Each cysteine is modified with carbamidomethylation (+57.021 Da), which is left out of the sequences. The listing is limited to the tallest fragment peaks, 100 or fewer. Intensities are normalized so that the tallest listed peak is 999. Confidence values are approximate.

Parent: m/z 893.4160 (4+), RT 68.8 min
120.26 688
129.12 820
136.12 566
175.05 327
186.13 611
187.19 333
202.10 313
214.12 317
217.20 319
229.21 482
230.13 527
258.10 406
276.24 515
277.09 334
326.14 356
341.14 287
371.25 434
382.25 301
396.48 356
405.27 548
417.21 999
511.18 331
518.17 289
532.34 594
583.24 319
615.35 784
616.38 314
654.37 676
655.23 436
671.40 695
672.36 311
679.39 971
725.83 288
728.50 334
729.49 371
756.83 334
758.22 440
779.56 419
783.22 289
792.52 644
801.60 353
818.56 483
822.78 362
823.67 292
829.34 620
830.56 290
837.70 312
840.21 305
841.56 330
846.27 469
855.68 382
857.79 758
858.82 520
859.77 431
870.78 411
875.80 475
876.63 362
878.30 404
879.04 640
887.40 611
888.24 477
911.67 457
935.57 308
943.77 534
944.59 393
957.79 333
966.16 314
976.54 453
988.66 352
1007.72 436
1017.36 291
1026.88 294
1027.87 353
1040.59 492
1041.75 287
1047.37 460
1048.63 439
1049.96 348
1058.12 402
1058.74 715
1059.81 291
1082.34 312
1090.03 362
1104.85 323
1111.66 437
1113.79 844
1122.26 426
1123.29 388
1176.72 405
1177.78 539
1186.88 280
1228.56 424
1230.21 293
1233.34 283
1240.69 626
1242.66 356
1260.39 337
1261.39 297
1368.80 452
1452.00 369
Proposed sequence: AGGANSNVFSM[+15.9949]FEQTQIQEFKEAFTIM[+15.9949]DQNR
Est. probability: 99%
Modified residues: oxidation on M11 and oxidation on M27 | Share of listed intensity explained: 27% | Species: Homo sapiens | Observed mass: 3569.635 Da | Order not fixed by the main ion series: A1-G2, A4-N5, S6-V8, F9-M11, I17-F20, F24-T25, Q29-R31
Fragment matches: 417.21 = y3 | 679.39 = y5 | 129.12 = b2 | 671.40 = b8 | 120.26 = F immonium | 792.52 = y6 | 1240.69 = y10 | 186.13 = b3 | 532.34 = y4 | 943.77 = y15²⁺ | 1040.59 = y8 | 1368.80 = y11 | 1111.66 = y9 | 1007.72 = y16²⁺ | 371.25 = b5 | 1122.26 = y18²⁺ | 779.56 = b15²⁺ | 1058.12 = y17²⁺ | 1260.39 = y20²⁺ | 672.36 = b8 isotope | 1041.75 = y8 isotope | 1186.88 = y19²⁺

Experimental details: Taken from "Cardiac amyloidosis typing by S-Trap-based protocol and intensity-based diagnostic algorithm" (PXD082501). The sample analysed here came from Homo sapiens. Experimental condition: material: endomyocardial biopsy, amyloid-rich microdissected area; clinical group: cardiac amyloidosis; extract: S-Trap tryptic digest. Proteolytic enzyme: trypsin. Fragmentation by HCD; spectra measured on Orbitrap Fusion. Fragment tolerance: 0.5 m/z.